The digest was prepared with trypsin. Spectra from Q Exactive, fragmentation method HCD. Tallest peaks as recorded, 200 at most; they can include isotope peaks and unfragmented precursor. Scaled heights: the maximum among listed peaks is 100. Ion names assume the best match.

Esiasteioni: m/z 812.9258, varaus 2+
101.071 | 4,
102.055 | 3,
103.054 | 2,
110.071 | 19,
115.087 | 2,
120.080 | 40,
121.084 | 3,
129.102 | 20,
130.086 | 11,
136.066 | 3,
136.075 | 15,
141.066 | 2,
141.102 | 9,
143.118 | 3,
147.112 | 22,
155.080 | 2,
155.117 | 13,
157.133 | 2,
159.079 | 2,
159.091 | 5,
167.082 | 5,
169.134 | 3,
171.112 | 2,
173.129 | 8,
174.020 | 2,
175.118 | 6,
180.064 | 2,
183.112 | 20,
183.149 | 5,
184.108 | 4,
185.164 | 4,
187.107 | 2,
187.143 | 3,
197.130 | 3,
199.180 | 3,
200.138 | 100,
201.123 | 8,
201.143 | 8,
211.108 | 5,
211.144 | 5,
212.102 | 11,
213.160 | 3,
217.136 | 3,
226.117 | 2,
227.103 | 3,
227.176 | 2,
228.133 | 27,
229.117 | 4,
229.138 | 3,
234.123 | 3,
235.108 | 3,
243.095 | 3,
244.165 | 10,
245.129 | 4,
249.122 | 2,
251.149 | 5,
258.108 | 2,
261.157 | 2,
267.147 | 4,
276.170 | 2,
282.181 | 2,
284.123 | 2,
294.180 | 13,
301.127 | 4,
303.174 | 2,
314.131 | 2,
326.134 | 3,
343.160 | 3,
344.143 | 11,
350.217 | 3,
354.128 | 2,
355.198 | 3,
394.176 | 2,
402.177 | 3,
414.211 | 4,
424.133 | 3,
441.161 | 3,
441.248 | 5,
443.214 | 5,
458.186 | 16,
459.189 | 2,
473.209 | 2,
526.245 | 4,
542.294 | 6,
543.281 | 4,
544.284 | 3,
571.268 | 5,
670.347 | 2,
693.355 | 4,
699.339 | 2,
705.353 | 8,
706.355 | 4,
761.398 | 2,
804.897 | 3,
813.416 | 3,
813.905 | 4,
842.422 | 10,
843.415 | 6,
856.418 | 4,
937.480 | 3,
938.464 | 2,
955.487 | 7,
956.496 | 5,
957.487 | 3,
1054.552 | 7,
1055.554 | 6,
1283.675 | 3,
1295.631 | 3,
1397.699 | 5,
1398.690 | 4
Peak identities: 147.112 [y1] | 294.180 [y2] | 441.248 [y3] | 542.294 [y4] | 705.353 [y5] | 842.422 [y6] | 955.487 [y7] | 1054.552 [y8] | 1397.699 [y11] | 228.133 [b2] | 343.160 [b3] | 458.186 [b4] | 571.268 [b5] | 670.347 [b6] | 129.102 [y1-18] | 130.086 [y1-17] | 276.170 [y2-18] | 937.480 [y7-18] | 938.464 [y7-17] | 211.108 [b2-17] | 326.134 [b3-17] | 441.161 [b4-17] | 200.138 [a2] | 185.164 [IV-28 internal] | 201.123 [ID-28 internal] | 213.160 [IV internal] | 229.117 [ID internal] | 249.122 [TF internal] | 251.149 [LH internal] | 301.127 [HY internal] | 344.143 [IDD internal] | 350.217 [VLH internal] | 402.177 [HYT internal] | 414.211 [LHY internal] | 443.214 [DDIV internal] | 110.071 [imm(H)] | 120.080 [imm(F)] | 136.075 [imm(Y)] | 121.084 [imm(F) iso1] | 201.143 [a2 iso1] | 229.138 [b2 iso1] | 459.189 [b4 iso1] | 706.355 [y5 iso1] | 956.496 [y7 iso1] | 1055.554 [y8 iso1] | 1398.690 [y11 iso1]
Assignment: NIDDIVLHYTFFK
Match probability: 99%
Mods: none | Elemental formula: C78H113N17O21 | Theoretical neutral mass: 1623.8297 Da | Cleavages seen: 11 of 12 | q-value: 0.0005 | Observed mass: 1623.837 Da